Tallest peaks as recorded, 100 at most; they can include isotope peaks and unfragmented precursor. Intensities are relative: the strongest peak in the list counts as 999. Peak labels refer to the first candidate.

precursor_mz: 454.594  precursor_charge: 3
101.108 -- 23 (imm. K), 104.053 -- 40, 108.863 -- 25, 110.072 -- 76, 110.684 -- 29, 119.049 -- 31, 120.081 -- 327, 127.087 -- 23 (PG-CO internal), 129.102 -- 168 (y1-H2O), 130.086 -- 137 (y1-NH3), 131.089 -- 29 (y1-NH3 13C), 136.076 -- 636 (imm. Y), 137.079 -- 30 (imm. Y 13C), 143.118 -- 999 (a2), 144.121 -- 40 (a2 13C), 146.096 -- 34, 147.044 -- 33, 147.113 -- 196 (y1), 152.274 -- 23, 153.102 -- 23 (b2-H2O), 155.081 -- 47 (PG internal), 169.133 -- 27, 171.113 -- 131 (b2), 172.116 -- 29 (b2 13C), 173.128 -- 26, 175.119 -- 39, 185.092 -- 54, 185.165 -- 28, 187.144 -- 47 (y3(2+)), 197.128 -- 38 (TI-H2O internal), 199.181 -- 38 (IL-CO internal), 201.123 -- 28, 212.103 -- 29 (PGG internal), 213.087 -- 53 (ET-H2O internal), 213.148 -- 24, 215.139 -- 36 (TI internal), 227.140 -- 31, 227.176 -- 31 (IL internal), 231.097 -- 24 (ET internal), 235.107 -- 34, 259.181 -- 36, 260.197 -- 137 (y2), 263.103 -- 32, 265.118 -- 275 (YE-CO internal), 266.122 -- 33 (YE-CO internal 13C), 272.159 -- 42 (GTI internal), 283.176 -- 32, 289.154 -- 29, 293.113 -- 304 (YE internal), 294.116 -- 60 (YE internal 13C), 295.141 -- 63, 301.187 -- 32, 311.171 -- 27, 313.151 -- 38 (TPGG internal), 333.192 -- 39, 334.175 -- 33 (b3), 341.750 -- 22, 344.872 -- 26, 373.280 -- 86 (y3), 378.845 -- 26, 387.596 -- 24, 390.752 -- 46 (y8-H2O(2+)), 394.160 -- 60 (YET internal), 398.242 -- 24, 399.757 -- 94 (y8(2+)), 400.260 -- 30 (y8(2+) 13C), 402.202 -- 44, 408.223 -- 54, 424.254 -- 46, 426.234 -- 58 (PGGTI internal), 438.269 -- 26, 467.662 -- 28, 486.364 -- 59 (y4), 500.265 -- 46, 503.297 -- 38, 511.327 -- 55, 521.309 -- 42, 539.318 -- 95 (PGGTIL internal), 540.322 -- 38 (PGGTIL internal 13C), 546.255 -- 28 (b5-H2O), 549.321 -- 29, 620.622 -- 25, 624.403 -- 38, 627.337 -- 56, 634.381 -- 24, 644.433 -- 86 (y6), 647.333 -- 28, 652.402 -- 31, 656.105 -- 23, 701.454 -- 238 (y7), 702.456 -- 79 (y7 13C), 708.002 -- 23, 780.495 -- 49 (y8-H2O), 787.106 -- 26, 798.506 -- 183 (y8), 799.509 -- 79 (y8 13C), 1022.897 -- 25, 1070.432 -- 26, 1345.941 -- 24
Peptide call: GIYETPGGTILLK
Posterior probability: 99%
Close rivals: none close
Mods: none | Formula: C63H104N14O19 | Calculated monoisotopic mass: 1360.7602 Da | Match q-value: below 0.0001 | Measured neutral mass: 1360.760 Da | Residues whose order the peaks leave open: G1-I2, E4-T5, G8-T9

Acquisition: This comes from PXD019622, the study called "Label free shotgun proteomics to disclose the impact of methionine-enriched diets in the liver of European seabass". The sample was taken from Dicentrarchus labrax. Sample details: material: liver; time: 85 days of feeding. Digested with trypsin. Note that the instrument was Q Exactive.